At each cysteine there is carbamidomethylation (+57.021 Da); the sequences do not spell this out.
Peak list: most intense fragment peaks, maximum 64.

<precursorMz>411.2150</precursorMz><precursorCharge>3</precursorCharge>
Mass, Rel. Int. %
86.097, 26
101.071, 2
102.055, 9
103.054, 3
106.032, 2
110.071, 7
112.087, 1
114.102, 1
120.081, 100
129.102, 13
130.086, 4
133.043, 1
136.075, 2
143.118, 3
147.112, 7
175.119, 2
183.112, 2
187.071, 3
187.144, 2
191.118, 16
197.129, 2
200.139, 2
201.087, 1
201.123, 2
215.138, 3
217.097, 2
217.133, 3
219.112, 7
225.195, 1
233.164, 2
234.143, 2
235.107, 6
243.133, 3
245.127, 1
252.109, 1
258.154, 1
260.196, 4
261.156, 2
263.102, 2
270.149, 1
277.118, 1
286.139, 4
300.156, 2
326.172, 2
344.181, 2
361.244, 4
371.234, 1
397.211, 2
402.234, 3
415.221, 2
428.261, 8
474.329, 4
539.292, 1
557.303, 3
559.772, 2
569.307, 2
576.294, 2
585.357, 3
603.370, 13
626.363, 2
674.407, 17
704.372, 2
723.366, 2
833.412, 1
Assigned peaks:
y1 +K 147.112
y2 +S 234.143
y4 +PA 402.234
y9++ 559.772
y1-H2O 129.102
y1-NH3 130.086
immonium L/I 86.097
immonium Q 101.071
immonium H 110.071
immonium C(cam) 133.043
immonium Y 136.075
Sequence: LCQYHKPASK (prob. 55%)
Neutral mass: 1230.623 Da

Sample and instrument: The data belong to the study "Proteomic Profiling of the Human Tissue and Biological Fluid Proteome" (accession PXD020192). The sample comes from Homo sapiens. Sample conditions: material: medulla oblongata; clinical group: normal. Cleaved with trypsin. Which instrument and fragmentation? Q Exactive HF and HCD.